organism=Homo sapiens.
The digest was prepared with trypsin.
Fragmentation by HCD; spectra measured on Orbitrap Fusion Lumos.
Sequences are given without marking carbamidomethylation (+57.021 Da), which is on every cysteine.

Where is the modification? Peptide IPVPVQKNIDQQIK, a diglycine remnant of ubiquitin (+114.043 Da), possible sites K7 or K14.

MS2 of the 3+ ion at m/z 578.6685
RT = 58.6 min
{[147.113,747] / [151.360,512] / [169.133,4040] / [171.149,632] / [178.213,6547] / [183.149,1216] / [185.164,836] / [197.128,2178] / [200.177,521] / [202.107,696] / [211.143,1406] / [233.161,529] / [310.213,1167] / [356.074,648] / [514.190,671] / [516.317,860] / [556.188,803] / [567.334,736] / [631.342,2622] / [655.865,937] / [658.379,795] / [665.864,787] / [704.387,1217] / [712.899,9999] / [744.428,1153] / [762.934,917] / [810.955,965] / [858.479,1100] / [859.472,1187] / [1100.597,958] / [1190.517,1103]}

Looking at y4 at 516.317, y5 at 631.342 and y6 at 744.428, the match is with K7, not with K14. The modification is assigned to K7: IPVPVQK[+114.0429]NIDQQIK.

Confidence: 0.99
Peaks accounted for:
mz,ion
147.11,y1
169.13,int. PV-CO
183.15,a2
197.13,int. PV
211.14,b2
310.21,b3
516.32,y4
631.34,y5
655.87,y10-NH3^2
704.39,y11-NH3^2
712.90,y11^2
744.43,y6
810.96,y13^2
858.48,y7
1100.60,y8